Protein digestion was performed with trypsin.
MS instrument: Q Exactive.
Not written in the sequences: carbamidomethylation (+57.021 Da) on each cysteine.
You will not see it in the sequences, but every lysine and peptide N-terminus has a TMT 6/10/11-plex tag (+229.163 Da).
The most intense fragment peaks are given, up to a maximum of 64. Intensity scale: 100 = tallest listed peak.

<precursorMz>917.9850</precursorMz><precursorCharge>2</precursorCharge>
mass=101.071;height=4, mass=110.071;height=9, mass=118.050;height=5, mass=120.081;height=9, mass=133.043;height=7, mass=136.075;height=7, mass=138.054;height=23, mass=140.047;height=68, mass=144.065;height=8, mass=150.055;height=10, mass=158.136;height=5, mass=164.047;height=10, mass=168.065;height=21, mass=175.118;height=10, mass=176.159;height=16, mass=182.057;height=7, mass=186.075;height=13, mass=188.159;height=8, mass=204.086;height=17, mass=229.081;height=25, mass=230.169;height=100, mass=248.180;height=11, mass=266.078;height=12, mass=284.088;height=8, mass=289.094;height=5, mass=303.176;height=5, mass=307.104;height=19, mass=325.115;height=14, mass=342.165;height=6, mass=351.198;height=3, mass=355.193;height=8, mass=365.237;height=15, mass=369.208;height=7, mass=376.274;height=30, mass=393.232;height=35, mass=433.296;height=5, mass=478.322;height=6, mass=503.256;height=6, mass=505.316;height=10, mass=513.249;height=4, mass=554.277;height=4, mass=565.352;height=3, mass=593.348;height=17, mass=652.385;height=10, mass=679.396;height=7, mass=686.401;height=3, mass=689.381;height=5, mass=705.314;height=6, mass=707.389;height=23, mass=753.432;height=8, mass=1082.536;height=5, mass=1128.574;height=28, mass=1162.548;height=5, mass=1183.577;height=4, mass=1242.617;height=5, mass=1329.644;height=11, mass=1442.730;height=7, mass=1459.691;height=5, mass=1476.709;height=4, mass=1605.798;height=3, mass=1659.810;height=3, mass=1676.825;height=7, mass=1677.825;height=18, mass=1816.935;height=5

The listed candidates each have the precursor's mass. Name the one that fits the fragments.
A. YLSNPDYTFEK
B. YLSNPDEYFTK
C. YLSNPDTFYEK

Option A.

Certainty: very strong
Marked peaks: 230.169 -> cleaved tag; 393.232 -> b1; 376.274 -> y1; 1128.574 -> y7; 707.389 -> b4; 593.348 -> b3; 365.237 -> a1; 1329.644 -> y9; 505.316 -> y2; 652.385 -> y3; 120.081 -> imm F; 753.432 -> y4; 679.396 -> a4; 1442.730 -> y10; 136.075 -> imm Y; 478.322 -> a2; 1082.536 -> b7; 1459.691 -> b10; 689.381 -> b4-H2O; 1242.617 -> y8; 1183.577 -> b8; 565.352 -> a3